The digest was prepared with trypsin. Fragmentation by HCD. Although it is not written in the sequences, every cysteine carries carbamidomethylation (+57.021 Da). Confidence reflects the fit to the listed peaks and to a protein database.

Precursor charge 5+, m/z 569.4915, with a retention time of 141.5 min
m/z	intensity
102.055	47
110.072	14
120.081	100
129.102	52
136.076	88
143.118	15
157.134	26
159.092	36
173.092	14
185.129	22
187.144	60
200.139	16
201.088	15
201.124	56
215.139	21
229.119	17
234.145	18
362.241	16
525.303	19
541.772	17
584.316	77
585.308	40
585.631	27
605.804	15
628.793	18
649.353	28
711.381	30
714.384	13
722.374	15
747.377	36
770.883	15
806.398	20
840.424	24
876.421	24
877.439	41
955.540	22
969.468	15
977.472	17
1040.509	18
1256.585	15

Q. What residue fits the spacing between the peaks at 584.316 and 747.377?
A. The interval measures 163.061 and matches tyrosine (Y), residue mass 163.063.

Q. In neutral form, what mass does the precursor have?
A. 2842.421 Da, obtained as 5 × (m/z − 1.00728).

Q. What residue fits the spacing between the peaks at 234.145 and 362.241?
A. For a gap of 128.096, the match is lysine (K), with residue mass 128.095.

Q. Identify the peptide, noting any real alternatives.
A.
- DIRAQYETIAAKNISEAEEWYKSK (99%)

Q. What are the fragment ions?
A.
102.06: imm E
129.10: y(1)-H2O
136.08: imm Y
157.13: internal IA-CO
159.09: imm W
173.09: internal EA-CO
185.13: internal IA
187.14: internal TI-CO
200.14: internal AK
201.09: internal EA
201.12: a(2)
215.14: internal TI
229.12: b(2)
234.15: y(2)
362.24: y(3)
525.30: y(4)
584.32: b(5)
628.79: y(10)(2+)
711.38: y(5)
747.38: b(6)
806.40: y(13)(2+)
840.42: y(6)
876.42: b(7)
877.44: y(15)(2+)
969.47: y(7)
977.47: b(8)
1040.51: y(8)
1256.59: y(10)